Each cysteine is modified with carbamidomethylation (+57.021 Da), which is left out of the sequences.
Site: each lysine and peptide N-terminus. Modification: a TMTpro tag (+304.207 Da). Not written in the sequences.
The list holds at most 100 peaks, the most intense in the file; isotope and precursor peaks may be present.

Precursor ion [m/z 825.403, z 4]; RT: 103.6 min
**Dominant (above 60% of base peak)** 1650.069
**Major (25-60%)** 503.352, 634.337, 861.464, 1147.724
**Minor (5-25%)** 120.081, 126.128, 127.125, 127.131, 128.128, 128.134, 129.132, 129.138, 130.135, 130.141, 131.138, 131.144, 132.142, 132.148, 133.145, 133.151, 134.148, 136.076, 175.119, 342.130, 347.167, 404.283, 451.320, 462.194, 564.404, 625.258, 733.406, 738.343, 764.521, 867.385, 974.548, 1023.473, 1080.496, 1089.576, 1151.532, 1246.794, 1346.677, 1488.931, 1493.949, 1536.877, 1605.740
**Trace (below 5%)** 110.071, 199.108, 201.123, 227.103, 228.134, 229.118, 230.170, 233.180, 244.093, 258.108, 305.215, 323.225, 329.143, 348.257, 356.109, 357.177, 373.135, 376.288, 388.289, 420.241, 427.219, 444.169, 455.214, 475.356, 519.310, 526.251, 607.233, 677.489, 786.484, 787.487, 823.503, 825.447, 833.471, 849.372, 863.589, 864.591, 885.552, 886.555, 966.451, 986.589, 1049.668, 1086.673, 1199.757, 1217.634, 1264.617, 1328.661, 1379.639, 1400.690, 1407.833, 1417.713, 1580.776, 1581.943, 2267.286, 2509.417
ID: DVDVQIDQEAYLPEDIAGGVEIYN[Deamidated]GDR 99%
Modified residues: deamidation on N24
Formula: C137[13C]7H221N33[15N]2O53
Calculated monoisotopic mass: 3297.5850 Da
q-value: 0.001
Order not fixed by the main ion series: P13-E14, G25-D26
Assignments:
| m/z | ion |
|---|---|
| 126.128 | tag reporter |
| 127.125 | tag reporter |
| 127.131 | tag reporter |
| 128.128 | tag reporter |
| 128.134 | tag reporter |
| 129.132 | tag reporter |
| 129.138 | tag reporter |
| 130.135 | tag reporter |
| 130.141 | tag reporter |
| 131.138 | tag reporter |
| 131.144 | tag reporter |
| 132.142 | tag reporter |
| 132.148 | tag reporter |
| 133.145 | tag reporter |
| 133.151 | tag reporter |
| 134.148 | tag reporter |
| 136.076 | immonium Y |
| 175.119 | y1 |
| 305.215 | whole tag |
| 329.143 | QEA internal |
| 342.130 | PED internal |
| 347.167 | y3 |
| 357.177 | QID internal |
| 373.135 | DQE internal |
| 420.241 | b1 |
| 444.169 | DQEA internal |
| 455.214 | LPED internal |
| 462.194 | y4 |
| 519.310 | b2 |
| 526.251 | PEDIA internal |
| 625.258 | y5 |
| 634.337 | b3 |
| 733.406 | b4 |
| 738.343 | y6 |
| 833.471 | a5 |
| 849.372 | y7-H2O |
| 861.464 | b5 |
| 867.385 | y7 |
| 966.451 | y8 |
| 974.548 | b6 |
| 1023.473 | y9 |
| 1080.496 | y10 |
| 1089.576 | b7 |
| 1151.532 | y11 |
| 1217.634 | b8 |
| 1264.617 | y12 |
| 1328.661 | b9-H2O |
| 1346.677 | b9 |
| 1379.639 | y13 |
| 1400.690 | b10-NH3 |
| 1417.713 | b10 |
| 1580.776 | b11 |
| 1605.740 | y15 |

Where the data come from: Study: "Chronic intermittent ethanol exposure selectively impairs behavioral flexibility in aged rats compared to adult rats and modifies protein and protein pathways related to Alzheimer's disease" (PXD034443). Organism: Rattus norvegicus. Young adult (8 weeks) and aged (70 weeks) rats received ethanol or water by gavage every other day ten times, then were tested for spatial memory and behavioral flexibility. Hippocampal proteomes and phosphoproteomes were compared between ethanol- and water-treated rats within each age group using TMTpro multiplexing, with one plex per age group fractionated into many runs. Conditions of this sample: material: hippocampus; time: young adult (8 weeks old at start); tmt mix: ethanol gavage and water gavage rats; fraction: 6. Proteolysis: trypsin. Tandem mass spectra were obtained on Q Exactive HF.